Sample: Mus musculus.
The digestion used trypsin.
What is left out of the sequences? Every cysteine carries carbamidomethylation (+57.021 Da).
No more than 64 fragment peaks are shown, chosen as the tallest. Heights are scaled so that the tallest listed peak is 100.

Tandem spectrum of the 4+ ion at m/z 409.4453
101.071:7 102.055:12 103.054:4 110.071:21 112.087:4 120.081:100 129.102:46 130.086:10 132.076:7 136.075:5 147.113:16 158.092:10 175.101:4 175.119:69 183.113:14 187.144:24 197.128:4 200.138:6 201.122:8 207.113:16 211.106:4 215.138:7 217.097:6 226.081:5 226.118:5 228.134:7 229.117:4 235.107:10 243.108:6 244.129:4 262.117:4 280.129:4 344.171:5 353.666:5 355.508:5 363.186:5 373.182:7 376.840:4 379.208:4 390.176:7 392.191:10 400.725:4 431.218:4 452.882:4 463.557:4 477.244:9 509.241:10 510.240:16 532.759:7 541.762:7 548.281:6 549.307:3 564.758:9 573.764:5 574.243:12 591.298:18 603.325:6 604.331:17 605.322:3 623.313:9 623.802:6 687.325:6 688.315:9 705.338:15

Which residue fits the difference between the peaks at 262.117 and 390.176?
For a gap of 128.059, the match is glutamine (Q), with residue mass 128.059.

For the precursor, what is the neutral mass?
1633.752 Da, which is the difference m/z − 1.00728 multiplied by 4.

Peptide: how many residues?
It has 13 residues.

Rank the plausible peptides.
FNQVESDKLHM(ox)DR
Confidence: very strong, 99%

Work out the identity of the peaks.
101.071  imm. Q
102.055  imm. E
110.071  imm. H
112.087  imm. R-NH3
120.081  imm. F
158.092  y1-NH3
175.119  y1
262.117  b2
344.171  y5^2
373.182  y3-CH4SO
390.176  b3
477.244  y8-CH4SO^2
509.241  y8^2
510.240  y4-CH4SO
541.762  y9-CH4SO^2
564.758  y9-H2O^2
573.764  y9^2
574.243  y4
687.325  y5

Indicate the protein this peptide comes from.
Polypeptide N-acetylgalactosaminyltransferase 2 (Galnt2, Q6PB93), residues 103 to 115.

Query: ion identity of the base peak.
m/z 120.081 represents imm. F, namely the immonium ion of phenylalanine.

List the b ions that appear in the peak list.
b2 and b3.

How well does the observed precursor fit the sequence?
Error +0.1 ppm vs. calculated m/z 409.4452.